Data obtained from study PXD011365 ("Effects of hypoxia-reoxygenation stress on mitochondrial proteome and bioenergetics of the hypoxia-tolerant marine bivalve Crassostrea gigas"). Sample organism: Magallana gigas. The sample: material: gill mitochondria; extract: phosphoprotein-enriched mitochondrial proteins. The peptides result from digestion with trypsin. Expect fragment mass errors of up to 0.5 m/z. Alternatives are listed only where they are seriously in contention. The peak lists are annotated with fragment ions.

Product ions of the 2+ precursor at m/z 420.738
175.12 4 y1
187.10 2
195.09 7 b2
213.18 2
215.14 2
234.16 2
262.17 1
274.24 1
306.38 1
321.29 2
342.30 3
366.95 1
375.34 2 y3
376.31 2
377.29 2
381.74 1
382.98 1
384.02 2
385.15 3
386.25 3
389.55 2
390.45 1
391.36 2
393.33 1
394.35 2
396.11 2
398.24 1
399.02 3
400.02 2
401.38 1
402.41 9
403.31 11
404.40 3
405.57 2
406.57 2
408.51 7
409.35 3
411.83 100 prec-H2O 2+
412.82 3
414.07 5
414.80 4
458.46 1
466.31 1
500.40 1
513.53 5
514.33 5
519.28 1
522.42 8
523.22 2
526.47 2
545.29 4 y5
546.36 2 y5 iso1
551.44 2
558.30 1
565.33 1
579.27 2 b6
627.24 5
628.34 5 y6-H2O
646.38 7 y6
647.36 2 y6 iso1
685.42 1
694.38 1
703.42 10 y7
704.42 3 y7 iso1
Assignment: HGTGILSR
ID confidence: 99%
Other possibilities: none in contention
Modified residues: none
Chemical formula: C35H61N13O11
Neutral mass: 839.461 Da